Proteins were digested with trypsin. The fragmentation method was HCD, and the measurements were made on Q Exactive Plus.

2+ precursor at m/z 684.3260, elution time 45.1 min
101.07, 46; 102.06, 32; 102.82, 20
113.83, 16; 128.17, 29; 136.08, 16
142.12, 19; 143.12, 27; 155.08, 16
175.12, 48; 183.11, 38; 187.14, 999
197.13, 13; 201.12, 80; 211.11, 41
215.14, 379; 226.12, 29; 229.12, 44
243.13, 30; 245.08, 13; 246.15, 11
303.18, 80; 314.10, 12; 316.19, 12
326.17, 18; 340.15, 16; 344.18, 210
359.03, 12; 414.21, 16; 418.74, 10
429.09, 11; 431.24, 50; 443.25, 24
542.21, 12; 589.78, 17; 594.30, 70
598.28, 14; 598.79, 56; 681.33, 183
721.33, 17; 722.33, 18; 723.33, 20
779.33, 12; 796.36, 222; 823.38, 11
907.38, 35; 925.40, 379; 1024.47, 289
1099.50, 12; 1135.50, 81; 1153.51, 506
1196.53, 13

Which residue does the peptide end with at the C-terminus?
It is arginine (R).

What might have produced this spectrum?
TIEVEDSYQGAR
Probability: 99%

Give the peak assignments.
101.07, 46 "imm Q"; 102.06, 32 "imm E"; 102.82, 20 "?"
113.83, 16 "?"; 128.17, 29 "?"; 136.08, 16 "imm Y"
142.12, 19 "?"; 143.12, 27 "?"; 155.08, 16 "?"
175.12, 48 "y1"; 183.11, 38 "?"; 187.14, 999 "a2"
197.13, 13 "b2-H2O"; 201.12, 80 "internal EV-CO"; 211.11, 41 "internal EV-H2O"
215.14, 379 "b2"; 226.12, 29 "?"; 229.12, 44 "internal EV"
243.13, 30 "internal IE"; 245.08, 13 "internal ED"; 246.15, 11 "y2"
303.18, 80 "y3"; 314.10, 12 "?"; 316.19, 12 "a3"
326.17, 18 "b3-H2O"; 340.15, 16 "?"; 344.18, 210 "b3"
359.03, 12 "?"; 414.21, 16 "y4-NH3"; 418.74, 10 "?"
429.09, 11 "?"; 431.24, 50 "y4"; 443.25, 24 "b4"
542.21, 12 "?"; 589.78, 17 "?"; 594.30, 70 "y5"
598.28, 14 "?"; 598.79, 56 "?"; 681.33, 183 "y6"
721.33, 17 "?"; 722.33, 18 "?"; 723.33, 20 "?"
779.33, 12 "y7-NH3"; 796.36, 222 "y7"; 823.38, 11 "?"
907.38, 35 "y8-H2O"; 925.40, 379 "y8"; 1024.47, 289 "y9"
1099.50, 12 "?"; 1135.50, 81 "y10-H2O"; 1153.51, 506 "y10"
1196.53, 13 "?"

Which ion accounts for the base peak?
m/z 187.14 is a2: the first 2 residues (TI), charge 1+, minus CO.

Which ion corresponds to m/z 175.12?
Ion y1 is the peak at m/z 175.12: the last residue (R), charge 1+.

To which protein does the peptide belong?
Serine/threonine-protein phosphatase 5 (AXG93_1040s1220, A0A176VES9), residues 155 to 166.

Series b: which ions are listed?
b2, b3 and b4.